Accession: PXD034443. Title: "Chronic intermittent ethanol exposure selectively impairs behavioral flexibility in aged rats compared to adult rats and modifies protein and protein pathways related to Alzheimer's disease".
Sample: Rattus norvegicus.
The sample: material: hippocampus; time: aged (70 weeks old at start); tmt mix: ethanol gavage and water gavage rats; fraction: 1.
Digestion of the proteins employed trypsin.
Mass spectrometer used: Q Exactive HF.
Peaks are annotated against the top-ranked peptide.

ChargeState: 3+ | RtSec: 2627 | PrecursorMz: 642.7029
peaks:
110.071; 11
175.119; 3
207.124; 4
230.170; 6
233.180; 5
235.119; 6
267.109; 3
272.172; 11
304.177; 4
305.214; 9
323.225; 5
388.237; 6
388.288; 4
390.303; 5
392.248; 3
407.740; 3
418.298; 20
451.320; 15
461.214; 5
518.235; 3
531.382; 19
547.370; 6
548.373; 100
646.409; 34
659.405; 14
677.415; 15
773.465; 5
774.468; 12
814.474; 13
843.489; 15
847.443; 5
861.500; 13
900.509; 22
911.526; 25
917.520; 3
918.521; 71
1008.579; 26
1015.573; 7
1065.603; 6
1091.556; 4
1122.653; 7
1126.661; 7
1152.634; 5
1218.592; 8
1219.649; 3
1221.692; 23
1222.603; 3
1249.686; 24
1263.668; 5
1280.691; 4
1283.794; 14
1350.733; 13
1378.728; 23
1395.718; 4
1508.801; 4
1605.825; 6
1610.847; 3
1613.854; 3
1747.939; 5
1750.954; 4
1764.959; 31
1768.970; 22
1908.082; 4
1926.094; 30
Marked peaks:
110.071	immonium H
207.124	internal-PH-CO
235.119	internal-PH
267.109	internal-HE
305.214	cleaved tag
390.303	a1
407.740	y4++
418.298	b1
451.320	y1
461.214	internal-PPHE
531.382	b2
548.373	y2
646.409	b3
659.405	y3-H2O
677.415	y3
774.468	b4
814.474	y4
843.489	b5-H2O
861.500	b5
900.509	b6-H2O
911.526	y5
918.521	b6
1008.579	y6
1015.573	b7
1065.603	y7
1152.634	y8
1221.692	a9
1249.686	b9
1263.668	y9-NH3
1280.691	y9
1350.733	a10
1378.728	b10
1395.718	y10
1508.801	y11
1926.094	precursor
Suggested sequence: [TMTpro]-LIDQSGPPHEPK[TMTpro]
Chance of being right: 0.99
Other possibilities: none found
Elemental formula: C74[13C]14H142N18[15N]4O25
Precursor mass error: +0.1 ppm
Explained intensity: 76%
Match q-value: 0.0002
Observed mass: 1925.087 Da